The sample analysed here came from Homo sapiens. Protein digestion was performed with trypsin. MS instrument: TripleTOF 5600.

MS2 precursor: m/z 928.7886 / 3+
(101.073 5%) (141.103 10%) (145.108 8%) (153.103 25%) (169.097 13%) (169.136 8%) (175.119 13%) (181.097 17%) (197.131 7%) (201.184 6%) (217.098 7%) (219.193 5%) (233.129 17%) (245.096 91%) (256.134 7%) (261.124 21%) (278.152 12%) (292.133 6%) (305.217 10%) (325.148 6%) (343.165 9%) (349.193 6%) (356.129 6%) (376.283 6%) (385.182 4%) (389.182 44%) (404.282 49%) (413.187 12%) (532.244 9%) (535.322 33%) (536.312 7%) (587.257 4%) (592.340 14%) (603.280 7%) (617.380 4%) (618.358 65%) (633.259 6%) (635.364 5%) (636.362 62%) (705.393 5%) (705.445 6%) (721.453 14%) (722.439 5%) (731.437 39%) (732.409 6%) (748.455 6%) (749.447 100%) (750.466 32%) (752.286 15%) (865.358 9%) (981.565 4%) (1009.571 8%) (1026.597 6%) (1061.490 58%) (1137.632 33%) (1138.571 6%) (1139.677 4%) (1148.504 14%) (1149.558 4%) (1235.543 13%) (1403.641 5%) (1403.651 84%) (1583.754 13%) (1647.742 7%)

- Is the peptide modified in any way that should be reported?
  Yes. To report: an iTRAQ 8-plex tag on the N-terminus, oxidation on M9 and methylthio (MMTS) blocking on C17.

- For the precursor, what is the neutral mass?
  It is 2783.344 Da, since (m/z − 1.00728) × 3 gives that value.

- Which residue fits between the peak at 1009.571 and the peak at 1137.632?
  The distance between the peaks is 128.061, which fits the residue mass of glutamine (Q), 128.059.

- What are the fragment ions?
  175.119 = y1, 532.244 = y5, 603.280 = y6, 752.286 = y7, 865.358 = y8, 1061.490 = y10, 1148.504 = y11, 1235.543 = y12, 1403.641 = y14, 1647.742 = y16, 404.282 = b1, 535.322 = b2, 636.362 = b3, 749.447 = b4, 1009.571 = b6, 1137.632 = b7, 618.358 = b3-H2O, 731.437 = b4-H2O, 376.283 = a1, 721.453 = a4, 141.103 = int PA-CO, 169.097 = int PA, 217.098 = int PM(ox)-CO, 233.129 = int PY-CO, 245.096 = int PM(ox), 261.124 = int PY, 389.182 = int PYQ, 413.187 = int PM(ox)PA

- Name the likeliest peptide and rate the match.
  (itraq8)-VMTIPYQPM(ox)PASSPVIC(mmts)AGGQDR
Probability: 99%

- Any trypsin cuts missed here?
  Missed cleavages: none.